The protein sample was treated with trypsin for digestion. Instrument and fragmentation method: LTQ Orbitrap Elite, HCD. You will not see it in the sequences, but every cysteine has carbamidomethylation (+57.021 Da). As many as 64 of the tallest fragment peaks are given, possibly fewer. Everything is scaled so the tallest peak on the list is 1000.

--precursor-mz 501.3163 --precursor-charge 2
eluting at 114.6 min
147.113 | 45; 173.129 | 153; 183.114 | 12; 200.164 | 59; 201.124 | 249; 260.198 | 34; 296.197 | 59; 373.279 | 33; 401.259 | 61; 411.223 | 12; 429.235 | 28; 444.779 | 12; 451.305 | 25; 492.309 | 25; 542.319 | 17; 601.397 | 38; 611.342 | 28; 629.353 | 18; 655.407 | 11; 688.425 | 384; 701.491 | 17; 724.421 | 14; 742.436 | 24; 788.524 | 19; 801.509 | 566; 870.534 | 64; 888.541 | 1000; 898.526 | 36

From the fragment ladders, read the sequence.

For the precursor at m/z 501.3163 in charge state 2+, the neutral mass is 1000.618 Da.

Beginning at water plus a proton (19.018), read the y ions from the C-terminus:
y1 147.113: +128.095 = K
y2 260.198: +113.085 = L/I
y3 373.279: +113.081 = L/I
y? 601.397: +228.118 = perhaps D + L/I, or E + V (order unknown)
y? 688.425: +87.028 = S
y? 801.509: +113.084 = L/I
y? 888.541: +87.032 = S
Step from the final y ion to the whole peptide (MH+): 113.08 = L/I

b ions in order from the N-terminus, measured from a proton (1.007):
b2 201.124: +200.117 = perhaps L/I + S, or T + V (order unknown)
b? 629.353: +428.229 = residues left unassigned
b? 742.436: +113.083 = L/I
The gap from the last b ion to the whole peptide (MH+, less water) is 241.18, which corresponds to perhaps K + L/I (order unknown)

Partial sequence: LSLS[228.118]LLK. L = Leu or Ile.

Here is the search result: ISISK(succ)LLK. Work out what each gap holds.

Gap 228.118 -> K(succ) (228.111)
The peptide's calculated mass is 1000.617 Da.

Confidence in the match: 99%
Fragment matches: y1 = 147.113; a2 = 173.129; b2-H2O = 183.114; b2 = 201.124; y2 = 260.198; b3-H2O = 296.197; y3 = 373.279; y6²⁺ = 401.259; internal ISK(succ)-H2O = 411.223; internal ISK(succ) = 429.235; y7²⁺ = 444.779; precursor-H2O²⁺ = 492.309; internal ISK(succ)L = 542.319; y4 = 601.397; b5-H2O = 611.342; b5 = 629.353; y5 = 688.425; b6-H2O = 724.421; b6 = 742.436; y6 = 801.509; y7-H2O = 870.534; y7 = 888.541